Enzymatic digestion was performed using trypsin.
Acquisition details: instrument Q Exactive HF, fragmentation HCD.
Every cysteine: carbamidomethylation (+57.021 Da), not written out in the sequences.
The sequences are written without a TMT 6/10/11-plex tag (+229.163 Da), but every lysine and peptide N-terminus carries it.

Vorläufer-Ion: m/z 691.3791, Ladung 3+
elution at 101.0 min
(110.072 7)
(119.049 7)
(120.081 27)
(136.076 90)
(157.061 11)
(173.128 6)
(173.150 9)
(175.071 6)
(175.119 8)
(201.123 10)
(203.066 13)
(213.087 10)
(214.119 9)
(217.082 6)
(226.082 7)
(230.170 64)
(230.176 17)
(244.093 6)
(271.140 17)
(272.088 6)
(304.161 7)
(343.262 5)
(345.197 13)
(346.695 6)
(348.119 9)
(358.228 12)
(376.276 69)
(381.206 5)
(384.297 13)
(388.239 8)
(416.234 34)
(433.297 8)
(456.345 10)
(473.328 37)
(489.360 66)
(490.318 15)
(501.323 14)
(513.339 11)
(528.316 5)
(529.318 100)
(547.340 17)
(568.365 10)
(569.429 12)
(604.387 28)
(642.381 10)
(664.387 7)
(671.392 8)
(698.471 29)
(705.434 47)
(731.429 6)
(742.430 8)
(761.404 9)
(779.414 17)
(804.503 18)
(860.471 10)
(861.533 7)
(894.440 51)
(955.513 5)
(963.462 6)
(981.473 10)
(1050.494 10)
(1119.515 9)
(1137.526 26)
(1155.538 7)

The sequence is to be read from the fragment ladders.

The precursor's neutral mass is 2071.115 Da, given m/z 691.3791 and charge 3+.

Here is the y series, read from the C-terminus and starting from water plus a proton (19.018):
y1 376.276: +357.258 = K(+229.16)
y2 489.360: +113.084 = L/I
y3 604.387: +115.027 = D
y4 705.434: +101.047 = T
y5 804.503: +99.069 = V
From the final y ion to the full peptide (MH+): 1267.62 = unidentified residues

Take a proton (1.007) as the start and read the b series from the N-terminus:
b1 345.197: +344.190 = D with the terminal +229.16
b2 416.234: +71.037 = A
b3 529.318: +113.084 = L/I
b5 779.414: +250.096 = a gap, perhaps S + Y
b6 894.440: +115.026 = D
b7 981.473: +87.033 = S
b9 1155.538: +174.065 = perhaps S + S

Joining the ladders at b 1155.538 and y 804.503: 113.09 = L/I

Partial sequence: DAL<gap 250.096>DS<gap 174.065>LVTDLK. Mass does not tell L from I, so L stands for either.

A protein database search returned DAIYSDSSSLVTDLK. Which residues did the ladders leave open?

YS weighs 250.095, for the gap of 250.096.
SS weighs 174.064, for the gap of 174.065.
Peptide mass: 2071.109 Da (calculated).

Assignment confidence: confident
What each peak is:
m/z 529.318: b3
m/z 136.076: immonium Y
m/z 376.276: y1
m/z 489.360: y2
m/z 230.170: whole tag
m/z 894.440: b6
m/z 705.434: y4
m/z 416.234: b2
m/z 604.387: y3
m/z 1137.526: b9-H2O
m/z 804.503: y5
m/z 779.414: b5
m/z 501.323: a3
m/z 203.066: SD internal
m/z 345.197: b1
m/z 157.061: SS-H2O internal
m/z 1050.494: b8-H2O
m/z 201.123: SL internal
m/z 981.473: b7
m/z 761.404: b5-H2O
m/z 388.239: a2
m/z 1155.538: b9
m/z 963.462: b7-H2O
m/z 175.071: SS internal
m/z 217.082: TD internal
m/z 173.128: SL-CO internal